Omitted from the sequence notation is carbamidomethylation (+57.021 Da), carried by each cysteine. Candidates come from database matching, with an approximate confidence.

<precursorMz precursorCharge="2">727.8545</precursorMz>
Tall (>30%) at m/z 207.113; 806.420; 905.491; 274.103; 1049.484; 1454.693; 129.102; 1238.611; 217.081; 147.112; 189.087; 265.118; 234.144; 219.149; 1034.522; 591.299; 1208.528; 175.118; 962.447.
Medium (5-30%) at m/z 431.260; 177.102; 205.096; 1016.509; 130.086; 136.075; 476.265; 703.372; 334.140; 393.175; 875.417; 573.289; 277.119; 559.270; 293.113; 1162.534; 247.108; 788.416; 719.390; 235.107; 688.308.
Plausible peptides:
1) SEGFEVSKDELSK (prob. 99%)
Elemental formula: C62H99N15O25 | Share of listed intensity explained: 54% | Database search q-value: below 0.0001 | Protein match: Profilin (g.13870, A0A1B6GYU7) | Precursor neutral mass: 1453.694 Da
Ions assigned:
  129.102 y1-H2O
  130.086 y1-NH3
  147.112 y1
  177.102 int(GF-CO)
  189.087 a2
  205.096 int(GF)
  217.081 b2
  234.144 y2
  274.103 b3
  277.119 int(FE)
  334.140 int(EGF)
  476.265 y4
  573.289 y5-H2O
  591.299 y5
  719.390 y6
  788.416 y7-H2O
  806.420 y7
  905.491 y8
  1454.693 precursor

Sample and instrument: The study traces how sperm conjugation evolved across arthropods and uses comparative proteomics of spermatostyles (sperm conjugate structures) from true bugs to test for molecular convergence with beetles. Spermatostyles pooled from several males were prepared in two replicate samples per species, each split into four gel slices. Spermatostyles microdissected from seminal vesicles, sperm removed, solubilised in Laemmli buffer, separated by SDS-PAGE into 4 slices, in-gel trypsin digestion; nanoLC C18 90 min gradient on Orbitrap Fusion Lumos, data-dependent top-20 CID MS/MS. Digestion: trypsin. The mass spectrometer was Orbitrap Fusion Lumos.